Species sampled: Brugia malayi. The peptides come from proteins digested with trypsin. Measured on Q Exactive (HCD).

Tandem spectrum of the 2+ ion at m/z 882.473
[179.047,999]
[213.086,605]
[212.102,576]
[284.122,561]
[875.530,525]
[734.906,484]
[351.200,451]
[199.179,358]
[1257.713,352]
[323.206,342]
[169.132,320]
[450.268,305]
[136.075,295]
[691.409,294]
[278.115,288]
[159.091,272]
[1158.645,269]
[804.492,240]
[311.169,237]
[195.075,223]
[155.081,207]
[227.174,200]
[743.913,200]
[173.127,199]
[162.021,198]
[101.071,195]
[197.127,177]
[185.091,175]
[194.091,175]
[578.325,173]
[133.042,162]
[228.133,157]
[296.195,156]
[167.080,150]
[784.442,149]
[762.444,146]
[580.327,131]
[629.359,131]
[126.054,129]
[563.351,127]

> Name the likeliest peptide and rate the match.
LPGPVVQIAPDAVQTVC[Carbamidomethyl], 99%

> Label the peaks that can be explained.
101.07 = imm. Q | 133.04 = imm. C(cam) | 179.05 = y1 | 278.12 = y2 | 284.12 = int APD | 296.20 = int PVV | 351.20 = int PGPV | 450.27 = int PGPVV | 563.35 = b6 | 578.33 = int PGPVVQ | 691.41 = b7 | 804.49 = b8 | 875.53 = b9 | 1158.65 = b12 | 1257.71 = b13

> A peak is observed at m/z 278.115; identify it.
That's y2 at m/z 278.115, in other words the last 2 residues (VC), charge 1+.

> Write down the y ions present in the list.
y1 and y2.

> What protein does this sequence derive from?
BMA-NOAH-1, isoform a (bma-noah-1, A0A0K0J6N4), residues 664 to 680.